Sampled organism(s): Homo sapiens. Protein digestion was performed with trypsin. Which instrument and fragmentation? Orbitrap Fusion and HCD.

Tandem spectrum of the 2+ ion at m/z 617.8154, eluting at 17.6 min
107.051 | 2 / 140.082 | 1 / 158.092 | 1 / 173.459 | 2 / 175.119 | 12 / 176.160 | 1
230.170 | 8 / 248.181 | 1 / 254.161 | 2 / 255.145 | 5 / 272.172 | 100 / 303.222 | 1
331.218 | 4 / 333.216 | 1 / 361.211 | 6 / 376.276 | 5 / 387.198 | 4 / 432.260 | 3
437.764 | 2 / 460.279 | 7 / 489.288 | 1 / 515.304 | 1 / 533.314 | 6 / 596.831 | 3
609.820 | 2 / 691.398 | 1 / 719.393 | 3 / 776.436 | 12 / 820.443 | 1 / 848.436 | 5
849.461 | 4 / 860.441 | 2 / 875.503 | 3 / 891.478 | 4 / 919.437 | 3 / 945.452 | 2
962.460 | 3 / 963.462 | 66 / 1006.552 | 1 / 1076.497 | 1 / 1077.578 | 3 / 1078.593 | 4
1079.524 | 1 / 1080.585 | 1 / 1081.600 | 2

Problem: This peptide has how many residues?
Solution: The peptide is 8 residues long.

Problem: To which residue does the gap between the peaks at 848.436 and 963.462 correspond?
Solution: The match is aspartate (D): gap 115.026, residue mass 115.027.

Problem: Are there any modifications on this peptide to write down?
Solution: Yes (a TMT 6/10/11-plex tag on the N-terminus).

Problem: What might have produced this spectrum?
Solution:
1) [TMT6plex]-TTTWEDPR (near certain)

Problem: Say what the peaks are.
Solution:
ion	m/z
y1-NH3	158.092
y1	175.119
whole tag	230.170
y2-H2O	254.161
y2-NH3	255.145
y2	272.172
a1	303.222
b1	331.218
y3	387.198
b3-H2O	515.304
b3	533.314
a4	691.398
b4	719.393
a5	820.443
b5	848.436
b6-H2O	945.452
b6	963.462

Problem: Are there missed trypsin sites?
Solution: Zero missed sites.

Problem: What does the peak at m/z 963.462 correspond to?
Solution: Ion: b6. m/z: 963.462. Corresponds to the first 6 residues (TTTWED), charge 1+.

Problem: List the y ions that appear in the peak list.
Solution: y1, y2 and y3.